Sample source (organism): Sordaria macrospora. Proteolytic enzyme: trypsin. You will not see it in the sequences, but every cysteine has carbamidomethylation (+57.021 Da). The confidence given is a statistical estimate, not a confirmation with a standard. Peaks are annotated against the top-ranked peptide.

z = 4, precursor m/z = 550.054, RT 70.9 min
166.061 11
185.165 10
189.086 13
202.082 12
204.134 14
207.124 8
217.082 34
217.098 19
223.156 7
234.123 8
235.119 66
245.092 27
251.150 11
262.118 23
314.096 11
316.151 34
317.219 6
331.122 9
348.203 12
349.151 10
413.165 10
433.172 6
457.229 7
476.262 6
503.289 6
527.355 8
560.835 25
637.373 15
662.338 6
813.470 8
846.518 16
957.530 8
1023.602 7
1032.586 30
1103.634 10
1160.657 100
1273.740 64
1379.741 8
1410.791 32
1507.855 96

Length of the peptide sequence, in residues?
A total of 19 residues.

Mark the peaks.
y2 204.134, y3 317.219, y5 527.355, y7 846.518, y9 1103.634, y10 1160.657, y11 1273.740, y11^2 637.373, y12 1410.791, y13 1507.855, y13^3 503.289, b2 262.118, b3 349.151, b2-NH3 245.092, a2 234.123, internal SE-CO 189.086, internal NS 202.082, internal PH-CO 207.124, internal SE 217.082, internal HL-CO 223.156, internal PH 235.119, internal HL 251.150, internal SEV 316.151, internal NSE 331.122, internal LPH 348.203, internal PHLGA 476.262, internal PHLGAW 662.338

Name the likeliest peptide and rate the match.
#1 FNSEVLPHLGAWYRPLLGK [99%]

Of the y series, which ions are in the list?
y2, y3, y5, y7, y9, y10, y11, y12 and y13.